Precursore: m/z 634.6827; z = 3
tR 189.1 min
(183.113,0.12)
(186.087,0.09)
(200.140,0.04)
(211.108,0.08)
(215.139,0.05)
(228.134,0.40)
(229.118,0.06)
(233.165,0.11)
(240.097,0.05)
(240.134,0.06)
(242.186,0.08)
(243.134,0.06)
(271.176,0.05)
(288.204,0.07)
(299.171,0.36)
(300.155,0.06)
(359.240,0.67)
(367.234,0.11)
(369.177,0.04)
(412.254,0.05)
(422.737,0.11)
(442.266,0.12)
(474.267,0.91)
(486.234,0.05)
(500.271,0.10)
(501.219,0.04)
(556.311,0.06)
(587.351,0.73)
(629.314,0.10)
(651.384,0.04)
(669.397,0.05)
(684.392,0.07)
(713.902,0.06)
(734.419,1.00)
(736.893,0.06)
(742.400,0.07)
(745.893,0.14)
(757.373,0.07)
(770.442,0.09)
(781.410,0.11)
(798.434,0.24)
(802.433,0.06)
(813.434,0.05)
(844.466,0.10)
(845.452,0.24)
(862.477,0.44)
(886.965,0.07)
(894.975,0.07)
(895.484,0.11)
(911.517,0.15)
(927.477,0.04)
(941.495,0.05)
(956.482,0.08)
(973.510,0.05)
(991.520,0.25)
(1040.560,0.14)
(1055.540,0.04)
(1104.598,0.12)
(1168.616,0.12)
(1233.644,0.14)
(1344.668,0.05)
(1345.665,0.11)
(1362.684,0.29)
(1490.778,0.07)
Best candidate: INALKEELEQFIDAIR [99%]
Molecular formula: C85H140N22O27 | Theoretical neutral mass: 1901.0258 Da | Error: +0.2 ppm | Intensity explained: 87% | Protein's organism: Chlorobaculum tepidum | Precursor neutral mass: 1901.026 Da
Ion assignments: y6 734.42, y4 474.27, y5 587.35, y3 359.24, y7 862.48, b2 228.13, b3 299.17, y11 1362.68, y8 991.52, y7-NH3 845.45, b7 798.43, b8 911.52, b9 1040.56, y10 1233.64, y12++ 745.89, int(ALKE) 442.27, y9 1104.60, b10 1168.62, y15++ M+1 895.48, y7-H2O++ 422.74, b7-NH3 781.41, y11-NH3 1345.67, int(LKEE) 500.27, y7-H2O 844.47, int(NA) 186.09, a7 770.44, b2-NH3 211.11, int(LK) 242.19, y2 288.20, y15++ 894.98, y12 1490.78, int(IDA) 300.16, int(EL) 243.13, int(ID) 229.12, y13++ 802.43, y12-H2O++ 736.89, b4 412.25, int(EL-CO) 215.14, b6 669.40, a3 271.18, y8-H2O 973.51, y11-H2O 1344.67, b6-H2O 651.38, a2 200.14, int(EELE) 501.22

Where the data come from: Source organism: Chlorobaculum tepidum TLS. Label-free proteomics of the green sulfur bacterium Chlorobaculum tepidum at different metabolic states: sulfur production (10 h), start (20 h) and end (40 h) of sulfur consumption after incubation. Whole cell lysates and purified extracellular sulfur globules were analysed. Sample details: material: whole cell lysate; time: 20 hours post incubation. Protein cleavage by trypsin. MS2 fragmentation method: HCD.